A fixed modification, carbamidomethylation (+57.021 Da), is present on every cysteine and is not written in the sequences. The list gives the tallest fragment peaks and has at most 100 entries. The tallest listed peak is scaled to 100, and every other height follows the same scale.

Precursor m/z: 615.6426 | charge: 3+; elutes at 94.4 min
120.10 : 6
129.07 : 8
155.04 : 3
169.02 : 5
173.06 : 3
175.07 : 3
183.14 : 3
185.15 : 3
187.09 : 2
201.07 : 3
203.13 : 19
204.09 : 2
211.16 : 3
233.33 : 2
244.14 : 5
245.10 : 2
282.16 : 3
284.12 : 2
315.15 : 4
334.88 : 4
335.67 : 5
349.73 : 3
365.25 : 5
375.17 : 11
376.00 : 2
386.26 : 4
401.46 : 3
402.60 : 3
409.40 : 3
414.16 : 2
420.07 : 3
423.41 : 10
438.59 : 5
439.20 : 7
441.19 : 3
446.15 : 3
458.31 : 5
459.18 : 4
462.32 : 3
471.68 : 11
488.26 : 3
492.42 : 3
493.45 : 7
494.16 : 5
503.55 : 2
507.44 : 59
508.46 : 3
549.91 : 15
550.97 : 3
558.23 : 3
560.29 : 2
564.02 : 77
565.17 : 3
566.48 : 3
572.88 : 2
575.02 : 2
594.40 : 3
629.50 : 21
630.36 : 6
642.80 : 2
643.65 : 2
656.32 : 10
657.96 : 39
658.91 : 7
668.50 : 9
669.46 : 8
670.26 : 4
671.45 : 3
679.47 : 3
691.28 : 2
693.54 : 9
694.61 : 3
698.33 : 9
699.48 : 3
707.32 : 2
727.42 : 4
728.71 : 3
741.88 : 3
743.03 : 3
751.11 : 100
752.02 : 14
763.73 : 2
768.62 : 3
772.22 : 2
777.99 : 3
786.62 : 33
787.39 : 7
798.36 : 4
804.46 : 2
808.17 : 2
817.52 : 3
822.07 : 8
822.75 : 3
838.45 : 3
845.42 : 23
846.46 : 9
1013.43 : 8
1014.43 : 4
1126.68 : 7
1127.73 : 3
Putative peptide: RAHEGFFPALMGADAALA
Estimated confidence: very strong
Modified residues: none
Formula: C83H125N23O23S
Precursor error: +1.1 ppm
Matched intensity: 61%
Bond coverage: 13 of 17
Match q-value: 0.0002
Protein: Phosphoribosylformylglycinamidine synthase subunit PurL (purL, A0A7Y7QY46)
Location: 724-741
Peak labels:
- imm. F, 120.10
- a1, 129.07
- y2-H2O, 185.15
- y2, 203.13
- b2-NH3, 211.16
- b3, 365.25
- b7(2+), 423.41
- b8(2+), 471.68
- b4, 494.16
- b9(2+), 507.44
- b10(2+), 564.02
- b11(2+), 629.50
- b12(2+), 657.96
- b13(2+), 693.54
- b6, 698.33
- b6 iso1, 699.48
- b14(2+), 751.11
- b15(2+), 786.62
- b16(2+), 822.07
- b7, 845.42
- b7 iso1, 846.46
- b9, 1013.43
- b9 iso1, 1014.43

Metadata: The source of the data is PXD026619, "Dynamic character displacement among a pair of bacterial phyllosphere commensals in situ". The study covers Rhizobium sp. Leaf68 and Sphingomonas sp. Leaf257. Proteolysis was carried out with trypsin. Measured on Orbitrap Fusion (HCD). Fragments were measured at unit resolution, so match them within 0.5 m/z.